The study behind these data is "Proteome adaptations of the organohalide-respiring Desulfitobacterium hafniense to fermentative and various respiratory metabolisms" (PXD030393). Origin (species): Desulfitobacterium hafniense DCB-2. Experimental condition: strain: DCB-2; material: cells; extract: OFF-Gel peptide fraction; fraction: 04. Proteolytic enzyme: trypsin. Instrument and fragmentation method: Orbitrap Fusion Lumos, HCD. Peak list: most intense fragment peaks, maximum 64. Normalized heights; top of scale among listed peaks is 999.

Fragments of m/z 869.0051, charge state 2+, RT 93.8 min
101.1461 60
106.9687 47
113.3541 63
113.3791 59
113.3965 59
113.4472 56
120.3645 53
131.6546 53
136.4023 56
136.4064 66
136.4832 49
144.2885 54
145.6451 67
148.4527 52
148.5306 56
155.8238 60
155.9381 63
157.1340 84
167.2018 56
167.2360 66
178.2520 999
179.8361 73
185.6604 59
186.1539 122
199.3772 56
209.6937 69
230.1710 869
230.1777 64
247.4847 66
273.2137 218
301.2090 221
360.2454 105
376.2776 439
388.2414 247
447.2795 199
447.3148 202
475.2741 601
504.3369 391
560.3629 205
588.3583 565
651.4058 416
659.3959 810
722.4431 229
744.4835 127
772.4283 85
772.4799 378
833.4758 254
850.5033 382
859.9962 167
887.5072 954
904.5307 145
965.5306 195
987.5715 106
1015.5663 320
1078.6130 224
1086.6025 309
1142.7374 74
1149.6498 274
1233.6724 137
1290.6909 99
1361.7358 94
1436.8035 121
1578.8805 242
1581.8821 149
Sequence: [+229.1629]-ASSLALDQAFGAK[+229.1629]
Estimated confidence: 99%
Modifications: a TMT 6/10/11-plex tag on the N-terminus and a TMT 6/10/11-plex tag on K13 | Precursor error: +4.7 ppm | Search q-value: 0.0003 | Protein: Hydrogen:quinone oxidoreductase (Dhaf_2742, B8FWF6) | Location: 70-82 | Specificity: one end was not made by the enzyme | Residues the ladder does not order: none
Peak identities:
230.1710,tag ion
273.2137,a1
301.2090,b1
360.2454,a2
376.2776,y1
388.2414,b2
447.2795,a3
447.3148,y2
475.2741,b3
504.3369,y3
560.3629,a4
588.3583,b4
651.4058,y4
659.3959,b5
722.4431,y5
744.4835,a6
772.4799,b6
833.4758,y6-NH3
850.5033,y6
859.9962,p-H2O^2+
887.5072,b7
965.5306,y7
987.5715,a8
1015.5663,b8
1078.6130,y8
1086.6025,b9
1149.6498,y9
1233.6724,b10
1290.6909,b11
1361.7358,b12
1436.8035,y12